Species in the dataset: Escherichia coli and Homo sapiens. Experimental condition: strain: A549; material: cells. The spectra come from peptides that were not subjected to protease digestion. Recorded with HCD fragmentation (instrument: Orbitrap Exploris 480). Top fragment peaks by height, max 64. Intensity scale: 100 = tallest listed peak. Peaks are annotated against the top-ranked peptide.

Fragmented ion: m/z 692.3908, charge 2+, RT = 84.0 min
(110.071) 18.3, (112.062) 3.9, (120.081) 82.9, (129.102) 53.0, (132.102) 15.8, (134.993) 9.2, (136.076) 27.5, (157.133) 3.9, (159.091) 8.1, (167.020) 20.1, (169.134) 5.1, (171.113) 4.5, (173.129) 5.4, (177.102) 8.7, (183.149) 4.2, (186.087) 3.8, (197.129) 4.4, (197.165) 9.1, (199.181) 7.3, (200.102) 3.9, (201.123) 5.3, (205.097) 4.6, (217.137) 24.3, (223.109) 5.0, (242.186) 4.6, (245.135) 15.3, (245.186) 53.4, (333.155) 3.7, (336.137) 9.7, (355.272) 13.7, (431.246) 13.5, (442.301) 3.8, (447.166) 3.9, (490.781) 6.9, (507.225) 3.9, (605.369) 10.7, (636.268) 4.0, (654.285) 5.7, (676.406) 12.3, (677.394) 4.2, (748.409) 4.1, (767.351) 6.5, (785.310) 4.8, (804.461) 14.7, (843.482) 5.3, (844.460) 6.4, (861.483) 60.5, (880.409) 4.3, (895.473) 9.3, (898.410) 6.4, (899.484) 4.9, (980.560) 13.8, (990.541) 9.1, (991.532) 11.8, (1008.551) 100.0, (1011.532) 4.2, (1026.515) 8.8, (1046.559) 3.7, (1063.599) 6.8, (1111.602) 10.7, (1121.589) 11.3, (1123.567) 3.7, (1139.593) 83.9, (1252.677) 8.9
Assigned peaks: y1 (132.102), y2 (245.186), b2 (242.186), b3 (355.272), b4 (442.301), b5 (605.369), b6 (676.406), b7 (804.461), b8 (861.483), b8²⁺ (431.246), b9 (1008.551), b10 (1139.593), b11 (1252.677), b8-NH3 (844.460), b9-H2O (990.541), b9-NH3 (991.532), b10-H2O (1121.589), a9 (980.560), a10 (1111.602), int IS-CO (173.129), int GF-CO (177.102), int QG (186.087), int AQ (200.102), int IS (201.123), int GF (205.097), int QGF (333.155), int GFM (336.137), Imm-F (120.081), Imm-Y (136.076)
Peptide candidates:
#1 KIISYAQGFMLL: high, 99%
Modified residues: none; Chemical formula: C66H106N14O16S; Calculated monoisotopic mass: 1382.7632 Da; Explained intensity: 67%; Bond coverage: 10 of 11; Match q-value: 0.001; Order not fixed by the main ion series: K1-I2